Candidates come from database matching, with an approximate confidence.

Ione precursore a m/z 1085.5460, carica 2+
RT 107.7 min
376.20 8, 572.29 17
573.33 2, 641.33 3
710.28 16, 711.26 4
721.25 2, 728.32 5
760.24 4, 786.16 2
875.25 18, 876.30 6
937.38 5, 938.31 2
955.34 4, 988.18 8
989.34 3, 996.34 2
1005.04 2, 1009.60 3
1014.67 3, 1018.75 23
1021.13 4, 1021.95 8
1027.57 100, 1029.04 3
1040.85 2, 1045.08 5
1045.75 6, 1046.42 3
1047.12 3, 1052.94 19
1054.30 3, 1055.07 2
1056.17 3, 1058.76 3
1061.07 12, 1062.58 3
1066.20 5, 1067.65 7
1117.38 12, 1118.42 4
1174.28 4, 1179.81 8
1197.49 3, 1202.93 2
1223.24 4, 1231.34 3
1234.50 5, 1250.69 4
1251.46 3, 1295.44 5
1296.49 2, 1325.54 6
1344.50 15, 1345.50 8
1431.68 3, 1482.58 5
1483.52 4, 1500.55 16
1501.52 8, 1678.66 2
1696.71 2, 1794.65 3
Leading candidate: (tmt)-NWTEDIEGGISS(ph)PVK(tmt)
Confidence: 98%
Modifications: a TMT 6/10/11-plex tag on the N-terminus, phosphorylation on S12 and a TMT 6/10/11-plex tag on K15; Theoretical neutral mass: 2169.0761 Da; Precursor error: +0.6 ppm; Matched intensity: 35%; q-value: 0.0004; Protein's organism: Mus musculus; Residues the ladder does not order: N1-E4, P13-V14
Ions assigned: {"y1": 376.20, "y3": 572.29, "y7": 996.34, "b4": 760.24, "b5": 875.25, "b6": 988.18, "b7": 1117.38, "b8": 1174.28, "b9": 1231.34, "b10": 1344.50, "b11": 1431.68, "b14": 1794.65, "y4-98": 641.33, "y5-98": 728.32, "y8-98": 955.34, "y10-98": 1197.49, "b12-98": 1500.55, "b13-17": 1678.66, "b14-98": 1696.71, "y3 iso1": 573.33, "b5 iso1": 876.30, "b6 iso1": 989.34, "b7 iso1": 1118.42, "b10 iso1": 1345.50, "b12-98 iso1": 1501.52}

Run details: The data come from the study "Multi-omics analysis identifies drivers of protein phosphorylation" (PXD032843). Taxonomy: Mus musculus. For digestion, trypsin was used. Fragment ions were generated by CID. Fragment tolerance: 0.5 m/z.